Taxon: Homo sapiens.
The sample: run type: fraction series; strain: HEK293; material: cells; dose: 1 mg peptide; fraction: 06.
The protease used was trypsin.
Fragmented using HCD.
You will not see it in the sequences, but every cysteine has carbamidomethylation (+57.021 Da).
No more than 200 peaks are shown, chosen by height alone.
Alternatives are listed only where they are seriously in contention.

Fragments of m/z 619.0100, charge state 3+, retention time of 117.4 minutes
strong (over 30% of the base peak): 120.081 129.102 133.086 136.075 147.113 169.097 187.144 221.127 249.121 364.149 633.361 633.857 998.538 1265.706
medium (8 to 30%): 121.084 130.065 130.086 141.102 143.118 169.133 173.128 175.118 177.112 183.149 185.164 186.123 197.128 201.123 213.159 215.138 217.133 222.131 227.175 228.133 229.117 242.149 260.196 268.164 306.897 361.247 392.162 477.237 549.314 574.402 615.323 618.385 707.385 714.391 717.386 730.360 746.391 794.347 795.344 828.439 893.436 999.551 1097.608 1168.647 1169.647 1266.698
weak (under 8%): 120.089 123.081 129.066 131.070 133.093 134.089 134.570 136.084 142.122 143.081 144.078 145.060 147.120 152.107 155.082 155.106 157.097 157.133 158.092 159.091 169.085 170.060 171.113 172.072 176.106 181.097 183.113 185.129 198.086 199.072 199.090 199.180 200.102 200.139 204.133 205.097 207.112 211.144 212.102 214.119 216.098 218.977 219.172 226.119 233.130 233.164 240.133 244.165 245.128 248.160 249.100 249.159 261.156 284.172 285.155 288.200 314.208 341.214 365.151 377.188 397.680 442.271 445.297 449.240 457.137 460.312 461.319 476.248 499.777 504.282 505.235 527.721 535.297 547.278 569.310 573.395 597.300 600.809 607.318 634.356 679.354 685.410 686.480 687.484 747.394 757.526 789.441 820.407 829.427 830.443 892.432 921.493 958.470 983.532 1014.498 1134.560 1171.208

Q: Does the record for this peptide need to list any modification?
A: Yes. The peptide carries the following: deamidation on N3.

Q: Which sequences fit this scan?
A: {"TFN[+0.9840]LIPAVGLNVHSMLK": "very high"}

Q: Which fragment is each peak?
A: 120.081 imm. F; 121.084 imm. F M+1; 129.102 y1-H2O+; 130.086 y1-NH3+; 147.113 y1+; 221.127 a2+; 222.131 a2+ M+1; 228.133 AVG internal; 249.121 b2+; 260.196 y2+; 268.164 PAV internal; 285.155 GLN internal; 364.149 b3+; 365.151 b3+ M+1; 449.240 a4+; 477.237 b4+; 499.777 y9++; 549.314 y10++; 615.323 y5+; 633.361 y12++; 633.857 y12++ M+1; 634.356 y12++ M+2; 714.391 y6+; 828.439 y7+; 998.538 y9+; 1097.608 y10+; 1168.647 y11+; 1169.647 y11+ M+1; 1265.706 y12+

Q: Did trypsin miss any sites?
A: Zero missed sites.

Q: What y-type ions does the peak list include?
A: y1, y2, y5, y6, y7, y9, y10, y11 and y12.

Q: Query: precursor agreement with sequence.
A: By calculation the m/z is 619.0097, which means an error of +0.4 ppm.

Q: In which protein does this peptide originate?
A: Large ribosomal subunit protein uL4m (MRPL4, Q9BYD3), residues 239 to 255.